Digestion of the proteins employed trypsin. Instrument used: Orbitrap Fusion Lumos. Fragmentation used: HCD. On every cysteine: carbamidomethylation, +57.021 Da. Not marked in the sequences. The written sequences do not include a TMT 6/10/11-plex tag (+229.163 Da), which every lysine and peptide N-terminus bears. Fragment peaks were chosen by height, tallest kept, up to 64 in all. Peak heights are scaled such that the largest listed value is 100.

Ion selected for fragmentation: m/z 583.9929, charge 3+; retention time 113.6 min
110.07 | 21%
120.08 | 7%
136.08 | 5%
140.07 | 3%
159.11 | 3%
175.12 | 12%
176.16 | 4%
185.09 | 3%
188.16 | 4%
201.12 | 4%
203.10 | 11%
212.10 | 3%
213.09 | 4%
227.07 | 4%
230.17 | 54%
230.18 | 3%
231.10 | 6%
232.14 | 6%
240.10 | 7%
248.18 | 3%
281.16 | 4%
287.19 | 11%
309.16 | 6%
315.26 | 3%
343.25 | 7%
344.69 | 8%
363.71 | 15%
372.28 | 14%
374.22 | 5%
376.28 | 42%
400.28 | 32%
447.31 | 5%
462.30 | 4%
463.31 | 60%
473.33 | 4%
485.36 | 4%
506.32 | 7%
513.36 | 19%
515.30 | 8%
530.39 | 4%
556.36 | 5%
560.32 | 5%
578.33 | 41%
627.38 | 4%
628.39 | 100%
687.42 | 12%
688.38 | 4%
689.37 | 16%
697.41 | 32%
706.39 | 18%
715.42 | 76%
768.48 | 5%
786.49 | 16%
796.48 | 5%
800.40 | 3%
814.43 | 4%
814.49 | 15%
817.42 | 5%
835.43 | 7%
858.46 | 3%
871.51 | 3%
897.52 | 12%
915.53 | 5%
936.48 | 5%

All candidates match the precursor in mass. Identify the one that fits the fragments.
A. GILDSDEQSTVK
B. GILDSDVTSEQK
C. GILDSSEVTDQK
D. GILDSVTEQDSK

Option: D; peptide: GILDSVTEQDSK.

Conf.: 99%
Assigned peaks:
* 376.28 = y1 +K
* 463.31 = y2 +S
* 578.33 = y3 +D
* 706.39 = y4 +Q
* 835.43 = y5 +E
* 936.48 = y6 +T
* 287.19 = b1 +G
* 400.28 = b2 +I
* 513.36 = b3 +L
* 628.39 = b4 +D
* 715.42 = b5 +S
* 814.49 = b6 +V
* 915.53 = b7 +T
* 560.32 = y3-H2O
* 281.16 = y3-NH3++
* 688.38 = y4-H2O
* 689.37 = y4-NH3
* 344.69 = y4-H2O++
* 817.42 = y5-H2O
* 697.41 = b5-H2O
* 796.48 = b6-H2O
* 897.52 = b7-H2O
* 372.28 = a2
* 485.36 = a3
* 687.42 = a5
* 786.49 = a6
* 201.12 = internal-VT
* 203.10 = internal-TE-CO
* 213.09 = internal-TE-H2O
* 231.10 = internal-TE
* 230.17 = cleaved tag